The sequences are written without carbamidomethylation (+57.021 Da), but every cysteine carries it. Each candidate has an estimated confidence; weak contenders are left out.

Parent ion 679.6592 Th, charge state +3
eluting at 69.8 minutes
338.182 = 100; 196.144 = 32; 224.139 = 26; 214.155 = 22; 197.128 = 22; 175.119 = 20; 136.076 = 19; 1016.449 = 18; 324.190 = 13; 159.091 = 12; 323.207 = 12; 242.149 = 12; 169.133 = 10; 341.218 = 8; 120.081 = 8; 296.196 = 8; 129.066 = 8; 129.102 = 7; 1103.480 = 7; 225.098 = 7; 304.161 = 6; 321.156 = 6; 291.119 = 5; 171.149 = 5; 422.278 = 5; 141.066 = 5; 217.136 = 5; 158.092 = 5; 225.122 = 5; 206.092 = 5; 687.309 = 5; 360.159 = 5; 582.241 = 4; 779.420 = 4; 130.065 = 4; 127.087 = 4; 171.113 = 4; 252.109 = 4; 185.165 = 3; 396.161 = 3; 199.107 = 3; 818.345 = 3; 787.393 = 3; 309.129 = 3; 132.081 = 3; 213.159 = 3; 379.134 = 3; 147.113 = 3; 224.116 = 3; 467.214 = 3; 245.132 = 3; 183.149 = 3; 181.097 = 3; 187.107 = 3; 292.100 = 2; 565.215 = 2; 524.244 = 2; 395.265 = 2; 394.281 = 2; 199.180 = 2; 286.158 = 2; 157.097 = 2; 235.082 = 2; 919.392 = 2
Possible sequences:
1) QLVVWGNHSPTMYADYR (confidence 99%)
Modified residues: none; Elemental formula: C92H133N25O26S; Calculated monoisotopic mass: 2035.9574 Da; Bonds covered: 10 of 16; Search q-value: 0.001; Protein: Malate dehydrogenase (mdh, A0A5S4EP75); Measured neutral mass: 2035.956 Da; Order taken from the database: Q1-L2, V4-H8, A14-D15
Assigned peaks: 338.182 y2; 224.139 b2-18; 214.155 a2; 175.119 y1; 136.076 imm. Y; 1016.449 y8; 324.190 b3-17; 159.091 imm. W; 323.207 b3-18; 242.149 b2; 341.218 b3; 1103.480 y9; 225.098 int HS; 321.156 y2-17; 422.278 b4-18; 158.092 y1-17; 225.122 b2-17; 687.309 y5; 779.420 b7-18; 171.113 int PT-28; 252.109 int NH; 185.165 int LV-28; 396.161 int TMY; 199.107 int PT; 818.345 y6; 309.129 int GNH; 213.159 int LV; 181.097 int PT-18; 524.244 y4; 919.392 y7

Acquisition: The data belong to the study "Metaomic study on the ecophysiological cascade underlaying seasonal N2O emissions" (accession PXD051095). Sample conditions: organism: wastewater treatment plant microbial community; extract: total protein, tryptic peptides. Digestion of the proteins employed trypsin. Fragmentation: HCD; instrument: Q Exactive Plus.